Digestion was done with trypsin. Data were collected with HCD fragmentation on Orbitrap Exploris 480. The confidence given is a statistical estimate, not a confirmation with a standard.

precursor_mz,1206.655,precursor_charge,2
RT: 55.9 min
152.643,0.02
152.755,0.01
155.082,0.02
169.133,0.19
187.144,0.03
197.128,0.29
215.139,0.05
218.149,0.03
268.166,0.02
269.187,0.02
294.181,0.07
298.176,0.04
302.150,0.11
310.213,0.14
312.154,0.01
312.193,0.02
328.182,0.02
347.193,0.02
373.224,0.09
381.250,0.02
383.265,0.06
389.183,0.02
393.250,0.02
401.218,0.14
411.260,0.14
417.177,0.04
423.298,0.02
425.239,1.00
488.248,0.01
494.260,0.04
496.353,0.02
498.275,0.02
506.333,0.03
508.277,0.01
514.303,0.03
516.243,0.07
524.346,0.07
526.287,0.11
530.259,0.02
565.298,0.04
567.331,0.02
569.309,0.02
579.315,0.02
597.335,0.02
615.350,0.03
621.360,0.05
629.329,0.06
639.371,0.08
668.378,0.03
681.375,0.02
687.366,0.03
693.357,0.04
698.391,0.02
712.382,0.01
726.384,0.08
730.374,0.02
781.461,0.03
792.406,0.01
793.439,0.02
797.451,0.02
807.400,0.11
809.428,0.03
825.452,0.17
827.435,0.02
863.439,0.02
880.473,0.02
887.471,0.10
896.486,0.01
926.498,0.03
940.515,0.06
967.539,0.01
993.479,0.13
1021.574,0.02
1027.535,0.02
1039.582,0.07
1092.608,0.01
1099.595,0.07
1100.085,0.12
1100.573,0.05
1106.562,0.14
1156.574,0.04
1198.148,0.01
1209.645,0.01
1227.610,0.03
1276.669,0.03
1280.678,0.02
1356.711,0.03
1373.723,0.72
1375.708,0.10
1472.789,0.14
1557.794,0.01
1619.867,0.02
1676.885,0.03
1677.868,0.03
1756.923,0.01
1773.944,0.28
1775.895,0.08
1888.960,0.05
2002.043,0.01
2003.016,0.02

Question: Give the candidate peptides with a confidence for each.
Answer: ITPVLDPGFVPAVLWNQAFEAK (prob. 99%)

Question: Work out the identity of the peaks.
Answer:
| m/z | ion |
|---|---|
| 425.239 | int(PVLD) |
| 1373.723 | y12 |
| 197.128 | b2-H2O |
| 1773.944 | y16 |
| 310.213 | int(PVL) |
| 401.218 | int(PGFV) |
| 1106.562 | y9 |
| 411.260 | b4 |
| 1472.789 | y13 |
| 993.479 | y8 |
| 302.150 | int(PGF) |
| 807.400 | y7 |
| 887.471 | y16²⁺ |
| 639.371 | b6 |
| 294.181 | b3-H2O |
| 524.346 | b5 |
| 1099.595 | y20²⁺ |
| 1039.582 | b10 |
| 940.515 | b9 |
| 383.265 | a4 |
| 621.360 | b6-H2O |
| 1888.960 | y17 |
| 215.139 | b2 |
| 298.176 | int(TPV) |
| 494.260 | y4 |
| 565.298 | y5 |
| 417.177 | int(DPGF) |
| 693.357 | y6 |
| 1676.885 | y15 |
| 506.333 | b5-H2O |
| 218.149 | y2 |
| 687.366 | y12²⁺ |
| 1276.669 | y11 |
| 187.144 | a2 |
| 1619.867 | y14 |
| 579.315 | int(PVLDPG) |
| 312.193 | b3 |
| 347.193 | y3 |
| 793.439 | b8 |
| 381.250 | int(PAVL) |
| 569.309 | int(PGFVPA) |
| 567.331 | int(PAVLW) |
| 155.082 | int(PG) |
| 681.375 | int(PAVLWN) |
| 496.353 | a5 |
| 1021.574 | b10-H2O |
| 268.166 | int(VPA) |
| 393.250 | b4-H2O |
| 2002.043 | y18 |
| 1198.148 | precursor-NH3²⁺ |

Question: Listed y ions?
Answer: y2, y3, y4, y5, y6, y7, y8, y9, y11, y12, y13, y14, y15, y16, y17, y18 and y20.

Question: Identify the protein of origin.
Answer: ROK family protein (Amuc_0590, B2UPF0), residues 7 to 28.

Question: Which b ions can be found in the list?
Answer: b2, b3, b4, b5, b6, b8, b9 and b10.

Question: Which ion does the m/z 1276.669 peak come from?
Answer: Identity of m/z 1276.669: y11 - the last 11 residues (AVLWNQAFEAK), charge 1+.